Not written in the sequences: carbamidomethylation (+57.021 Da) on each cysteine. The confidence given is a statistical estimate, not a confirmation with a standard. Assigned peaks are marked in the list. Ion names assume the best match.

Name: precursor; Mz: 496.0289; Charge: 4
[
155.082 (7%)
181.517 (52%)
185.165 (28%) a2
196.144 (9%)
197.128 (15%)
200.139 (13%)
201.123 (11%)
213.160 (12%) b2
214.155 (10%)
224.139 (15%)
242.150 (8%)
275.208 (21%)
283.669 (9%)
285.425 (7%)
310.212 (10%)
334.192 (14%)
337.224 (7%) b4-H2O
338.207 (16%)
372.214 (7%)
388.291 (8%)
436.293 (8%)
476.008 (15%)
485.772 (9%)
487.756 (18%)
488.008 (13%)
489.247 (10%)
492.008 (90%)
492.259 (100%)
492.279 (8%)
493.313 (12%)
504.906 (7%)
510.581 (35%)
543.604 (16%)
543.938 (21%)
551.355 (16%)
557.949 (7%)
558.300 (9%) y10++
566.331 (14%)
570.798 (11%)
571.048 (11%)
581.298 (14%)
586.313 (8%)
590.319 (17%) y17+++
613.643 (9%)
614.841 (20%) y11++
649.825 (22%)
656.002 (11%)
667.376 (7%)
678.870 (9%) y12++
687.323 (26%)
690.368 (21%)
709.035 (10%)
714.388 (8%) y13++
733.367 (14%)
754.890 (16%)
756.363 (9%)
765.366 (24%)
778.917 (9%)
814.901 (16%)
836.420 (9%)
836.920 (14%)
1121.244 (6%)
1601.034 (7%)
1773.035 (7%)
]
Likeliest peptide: LVAAAQAQLEADRQAAARK (confidence 0.90)
Modifications: none | Chemical formula: C83H145N29O27 | Monoisotopic mass: 1980.0865 Da | Precursor mass error: +0.0 ppm | Intensity explained: 11% | Backbone bonds with an ion: 5 of 18 | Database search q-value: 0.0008 | Protein: Uncharacterized protein (CHLRE_02g145850v5, A8J0X0) | Position in protein: 234-252 | Measured neutral mass: 1980.086 Da

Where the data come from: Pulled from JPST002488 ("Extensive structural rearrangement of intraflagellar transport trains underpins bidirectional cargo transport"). Derived from Chlamydomonas reinhardtii. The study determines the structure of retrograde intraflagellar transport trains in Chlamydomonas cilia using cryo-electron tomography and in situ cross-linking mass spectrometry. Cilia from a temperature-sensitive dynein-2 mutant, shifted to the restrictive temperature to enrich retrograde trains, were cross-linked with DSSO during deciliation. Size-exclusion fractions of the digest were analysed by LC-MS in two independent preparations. Sample conditions: strain: CC-4422 (dhc1b-3, mt+); genotype: dhc1b-3 temperature-sensitive dynein-2 heavy chain mutant; material: cilia; treatment: 34 °C for 10 hours, in situ DSSO cross-linking; medium: Tris-acetate-phosphate (TAP); extract: DSSO cross-linked peptides, size exclusion chromatography fraction; fraction: SEC C4. Protease used: trypsin. Data were collected on Orbitrap Eclipse.